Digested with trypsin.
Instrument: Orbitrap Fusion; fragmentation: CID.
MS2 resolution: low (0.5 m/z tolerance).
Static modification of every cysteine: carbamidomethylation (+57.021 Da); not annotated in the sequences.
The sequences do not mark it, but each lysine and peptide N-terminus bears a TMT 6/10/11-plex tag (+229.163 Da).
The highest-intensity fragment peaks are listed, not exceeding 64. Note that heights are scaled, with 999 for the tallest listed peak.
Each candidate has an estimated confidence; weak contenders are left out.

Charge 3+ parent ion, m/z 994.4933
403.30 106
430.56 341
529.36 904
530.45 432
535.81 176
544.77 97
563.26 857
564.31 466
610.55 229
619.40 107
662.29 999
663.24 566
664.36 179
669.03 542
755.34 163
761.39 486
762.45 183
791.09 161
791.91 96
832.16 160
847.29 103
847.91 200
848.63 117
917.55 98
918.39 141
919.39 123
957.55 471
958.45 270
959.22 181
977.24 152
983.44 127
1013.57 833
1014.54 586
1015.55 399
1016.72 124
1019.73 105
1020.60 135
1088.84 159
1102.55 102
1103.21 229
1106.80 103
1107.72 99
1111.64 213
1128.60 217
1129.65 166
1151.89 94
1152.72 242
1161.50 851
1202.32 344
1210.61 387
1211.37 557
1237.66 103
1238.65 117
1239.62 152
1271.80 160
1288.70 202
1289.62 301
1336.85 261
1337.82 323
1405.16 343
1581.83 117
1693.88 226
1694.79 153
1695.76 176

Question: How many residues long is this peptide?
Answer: 24 amino acid residues.

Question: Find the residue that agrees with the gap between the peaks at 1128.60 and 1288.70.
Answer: Here the gap is 160.10, a match for cysteine (C) with carbamidomethylation with its residue mass of 160.03.

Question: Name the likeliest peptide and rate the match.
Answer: TVVPEYTSMVDELCNGPVVVCEVR (confident, 99%)

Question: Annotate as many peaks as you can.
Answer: 403.30: y3, 563.26: y4, 662.29: y5, 761.39: y6, 957.55: y8, 1014.54: y9, 1128.60: y10, 1288.70: y11, 529.36: b3, 755.34: b5, 1237.66: b9, 619.40: b9²⁺, 1336.85: b10, 669.03: b10²⁺, 791.09: b12²⁺, 1693.88: b13, 847.91: b13²⁺, 918.39: b6 or b14-H2O²⁺, 530.45: b3+i, 663.24: y5+i, 762.45: y6+i, 958.45: y8+i, 1015.55: y9+i, 1129.65: y10+i, 1694.79: b13+i

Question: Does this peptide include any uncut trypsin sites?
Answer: Missed sites: 0.